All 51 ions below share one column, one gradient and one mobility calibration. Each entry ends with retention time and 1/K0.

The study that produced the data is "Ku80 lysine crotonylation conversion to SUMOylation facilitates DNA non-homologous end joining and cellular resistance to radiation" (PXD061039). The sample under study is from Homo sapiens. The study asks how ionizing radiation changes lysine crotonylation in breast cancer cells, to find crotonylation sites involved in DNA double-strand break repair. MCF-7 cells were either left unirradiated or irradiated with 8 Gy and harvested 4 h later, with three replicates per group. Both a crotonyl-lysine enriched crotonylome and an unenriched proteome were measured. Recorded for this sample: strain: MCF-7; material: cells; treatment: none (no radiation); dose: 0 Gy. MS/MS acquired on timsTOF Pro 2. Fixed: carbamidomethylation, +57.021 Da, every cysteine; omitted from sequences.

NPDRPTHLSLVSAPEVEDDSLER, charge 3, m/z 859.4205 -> 1/K0 0.988, RT 37.0 min
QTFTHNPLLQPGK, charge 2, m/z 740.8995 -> 1/K0 1.032, RT 21.2 min
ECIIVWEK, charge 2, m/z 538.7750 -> 1/K0 0.881, RT 36.6 min
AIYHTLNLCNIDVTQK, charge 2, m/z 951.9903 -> 1/K0 1.165, RT 40.8 min
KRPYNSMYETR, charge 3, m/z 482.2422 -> 1/K0 0.769, RT 4.2 min
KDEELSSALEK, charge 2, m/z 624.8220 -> 1/K0 0.934, RT 10.1 min
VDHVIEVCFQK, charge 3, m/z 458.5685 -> 1/K0 0.769, RT 26.0 min
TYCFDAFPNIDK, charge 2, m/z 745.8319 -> 1/K0 1.008, RT 51.6 min
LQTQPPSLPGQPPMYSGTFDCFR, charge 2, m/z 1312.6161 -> 1/K0 1.335, RT 63.5 min
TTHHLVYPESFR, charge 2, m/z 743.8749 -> 1/K0 1.024, RT 13.3 min
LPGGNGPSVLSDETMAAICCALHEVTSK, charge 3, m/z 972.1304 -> 1/K0 1.157, RT 84.6 min
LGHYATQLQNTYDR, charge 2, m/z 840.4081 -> 1/K0 1.087, RT 16.2 min
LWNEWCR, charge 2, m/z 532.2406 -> 1/K0 0.859, RT 28.9 min
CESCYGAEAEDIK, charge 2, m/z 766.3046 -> 1/K0 1.013, RT 14.2 min
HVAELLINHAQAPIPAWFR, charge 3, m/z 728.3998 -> 1/K0 0.990, RT 61.7 min
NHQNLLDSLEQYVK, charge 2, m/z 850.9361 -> 1/K0 1.125, RT 59.5 min
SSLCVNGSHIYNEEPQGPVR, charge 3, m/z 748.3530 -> 1/K0 0.896, RT 25.9 min
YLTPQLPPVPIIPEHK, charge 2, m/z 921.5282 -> 1/K0 1.142, RT 62.1 min
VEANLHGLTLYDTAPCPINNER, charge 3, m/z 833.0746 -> 1/K0 0.953, RT 46.9 min
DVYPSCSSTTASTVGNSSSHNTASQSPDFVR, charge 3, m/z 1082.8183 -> 1/K0 1.098, RT 28.3 min
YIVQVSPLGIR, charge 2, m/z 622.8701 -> 1/K0 0.946, RT 49.8 min
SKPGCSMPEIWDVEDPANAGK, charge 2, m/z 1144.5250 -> 1/K0 1.215, RT 45.5 min
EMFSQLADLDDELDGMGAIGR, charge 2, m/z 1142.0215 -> 1/K0 1.267, RT 81.0 min
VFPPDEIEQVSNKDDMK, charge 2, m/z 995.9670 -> 1/K0 1.198, RT 35.1 min
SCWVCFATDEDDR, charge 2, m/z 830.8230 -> 1/K0 1.072, RT 41.5 min
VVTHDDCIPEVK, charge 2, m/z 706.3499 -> 1/K0 0.995, RT 13.5 min
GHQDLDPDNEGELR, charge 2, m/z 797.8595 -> 1/K0 1.020, RT 11.4 min
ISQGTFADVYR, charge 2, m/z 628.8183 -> 1/K0 0.945, RT 28.0 min
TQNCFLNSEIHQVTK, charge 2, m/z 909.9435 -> 1/K0 1.120, RT 28.4 min
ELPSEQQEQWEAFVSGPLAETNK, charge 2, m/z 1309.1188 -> 1/K0 1.317, RT 69.5 min
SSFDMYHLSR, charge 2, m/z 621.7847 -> 1/K0 0.936, RT 25.1 min
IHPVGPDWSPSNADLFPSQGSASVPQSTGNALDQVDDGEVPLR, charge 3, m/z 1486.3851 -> 1/K0 1.188, RT 70.7 min
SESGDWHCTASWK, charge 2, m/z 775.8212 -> 1/K0 1.019, RT 14.4 min
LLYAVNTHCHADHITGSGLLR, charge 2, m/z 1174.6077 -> 1/K0 1.309, RT 29.2 min
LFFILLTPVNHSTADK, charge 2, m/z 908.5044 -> 1/K0 1.180, RT 68.7 min
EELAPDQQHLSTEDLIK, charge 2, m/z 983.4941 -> 1/K0 1.169, RT 36.4 min
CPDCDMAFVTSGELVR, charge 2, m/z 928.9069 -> 1/K0 1.114, RT 50.9 min
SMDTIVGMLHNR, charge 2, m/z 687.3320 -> 1/K0 1.028, RT 39.2 min
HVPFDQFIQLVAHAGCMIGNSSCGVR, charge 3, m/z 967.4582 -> 1/K0 1.055, RT 81.9 min
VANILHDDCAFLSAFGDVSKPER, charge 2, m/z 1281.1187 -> 1/K0 1.342, RT 62.8 min
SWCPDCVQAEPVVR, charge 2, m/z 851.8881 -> 1/K0 1.065, RT 35.0 min
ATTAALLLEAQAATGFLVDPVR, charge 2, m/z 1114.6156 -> 1/K0 1.266, RT 85.3 min
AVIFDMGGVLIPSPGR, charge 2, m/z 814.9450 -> 1/K0 1.065, RT 76.3 min
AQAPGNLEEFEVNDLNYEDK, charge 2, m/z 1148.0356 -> 1/K0 1.250, RT 53.3 min
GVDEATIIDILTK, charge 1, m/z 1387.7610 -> 1/K0 0.841, RT 76.2 min
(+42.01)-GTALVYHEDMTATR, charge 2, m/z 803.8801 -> 1/K0 1.086, RT 33.5 min
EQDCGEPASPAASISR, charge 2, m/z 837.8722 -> 1/K0 1.053, RT 14.0 min
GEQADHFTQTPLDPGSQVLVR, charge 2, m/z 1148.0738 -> 1/K0 1.256, RT 41.5 min
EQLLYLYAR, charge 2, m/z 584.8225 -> 1/K0 0.946, RT 44.1 min
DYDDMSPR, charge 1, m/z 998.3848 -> 1/K0 1.125, RT 10.6 min
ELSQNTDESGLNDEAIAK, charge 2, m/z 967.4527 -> 1/K0 1.131, RT 23.6 min